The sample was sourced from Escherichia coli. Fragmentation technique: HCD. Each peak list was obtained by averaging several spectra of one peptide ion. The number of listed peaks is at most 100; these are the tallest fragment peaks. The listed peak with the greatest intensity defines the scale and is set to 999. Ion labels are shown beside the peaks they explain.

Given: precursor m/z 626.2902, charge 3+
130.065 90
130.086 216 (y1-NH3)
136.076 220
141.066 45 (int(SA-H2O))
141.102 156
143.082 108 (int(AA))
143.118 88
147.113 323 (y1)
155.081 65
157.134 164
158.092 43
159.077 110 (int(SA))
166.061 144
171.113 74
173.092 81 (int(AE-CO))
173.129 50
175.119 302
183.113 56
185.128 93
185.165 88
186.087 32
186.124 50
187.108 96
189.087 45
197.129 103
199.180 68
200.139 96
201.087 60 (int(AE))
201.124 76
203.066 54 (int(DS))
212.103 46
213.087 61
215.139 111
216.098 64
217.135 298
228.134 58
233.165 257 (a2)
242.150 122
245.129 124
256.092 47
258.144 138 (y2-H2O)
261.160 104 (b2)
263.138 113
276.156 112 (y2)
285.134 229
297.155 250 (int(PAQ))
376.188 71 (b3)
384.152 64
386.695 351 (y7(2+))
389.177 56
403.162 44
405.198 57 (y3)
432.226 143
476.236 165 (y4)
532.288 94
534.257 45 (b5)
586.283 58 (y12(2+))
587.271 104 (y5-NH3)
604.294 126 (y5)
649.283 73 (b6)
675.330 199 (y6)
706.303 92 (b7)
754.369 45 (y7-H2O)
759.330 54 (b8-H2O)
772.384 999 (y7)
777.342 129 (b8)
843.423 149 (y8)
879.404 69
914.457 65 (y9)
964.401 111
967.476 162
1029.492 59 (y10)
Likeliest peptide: IFDSADGAADAAPAQAEEK (very strong)
PTMs: none | Elemental formula: C79H121N21O32 | Intensity explained: 53% | Bond coverage: 16 of 18 | Protein: Dihydrolipoyllysine-residue acetyltransferase component of pyruvate dehydrogenase complex (aceF, P06959) | Organism: Escherichia coli | Residues whose order the peaks leave open: I1-F2, S4-A5